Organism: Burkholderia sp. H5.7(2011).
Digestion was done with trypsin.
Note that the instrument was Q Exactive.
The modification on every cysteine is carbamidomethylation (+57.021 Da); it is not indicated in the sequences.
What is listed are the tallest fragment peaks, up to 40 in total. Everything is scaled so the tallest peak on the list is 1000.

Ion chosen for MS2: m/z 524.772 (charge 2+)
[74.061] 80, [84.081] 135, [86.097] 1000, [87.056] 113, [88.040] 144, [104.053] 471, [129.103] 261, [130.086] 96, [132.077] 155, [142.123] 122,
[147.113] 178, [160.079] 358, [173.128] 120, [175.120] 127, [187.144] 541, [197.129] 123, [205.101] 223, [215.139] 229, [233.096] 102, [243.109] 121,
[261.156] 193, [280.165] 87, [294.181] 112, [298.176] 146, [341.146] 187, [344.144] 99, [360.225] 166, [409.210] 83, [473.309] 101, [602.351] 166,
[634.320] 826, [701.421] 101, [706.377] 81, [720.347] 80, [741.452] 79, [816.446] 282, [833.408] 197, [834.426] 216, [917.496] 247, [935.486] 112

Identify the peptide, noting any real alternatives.
MTDVEIVGGK - 99%

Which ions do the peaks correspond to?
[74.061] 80 [Imm-T], [84.081] 135 [Imm-K-NH3], [86.097] 1000 [Imm-L/I], [87.056] 113 [?], [88.040] 144 [Imm-D], [104.053] 471 [Imm-M], [129.103] 261 [y1-H2O+], [130.086] 96 [y1-NH3+], [132.077] 155 [?], [142.123] 122 [?],
[147.113] 178 [y1+], [160.079] 358 [?], [173.128] 120 [?], [175.120] 127 [?], [187.144] 541 [?], [197.129] 123 [?], [205.101] 223 [a2+], [215.139] 229 [?], [233.096] 102 [b2+], [243.109] 121 [?],
[261.156] 193 [y3+], [280.165] 87 [?], [294.181] 112 [?], [298.176] 146 [?], [341.146] 187 [?], [344.144] 99 [int. DVE], [360.225] 166 [y4+], [409.210] 83 [?], [473.309] 101 [y5+], [602.351] 166 [y6+],
[634.320] 826 [?], [701.421] 101 [y7+], [706.377] 81 [?], [720.347] 80 [?], [741.452] 79 [?], [816.446] 282 [y8+], [833.408] 197 [?], [834.426] 216 [?], [917.496] 247 [y9+], [935.486] 112 [?]

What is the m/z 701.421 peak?
That's y7+ at m/z 701.421, in other words the last 7 residues (VEIVGGK), charge 1+.

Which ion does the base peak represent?
The ion Imm-L/I gives the peak at m/z 86.097; it corresponds to the immonium ion of leucine or isoleucine.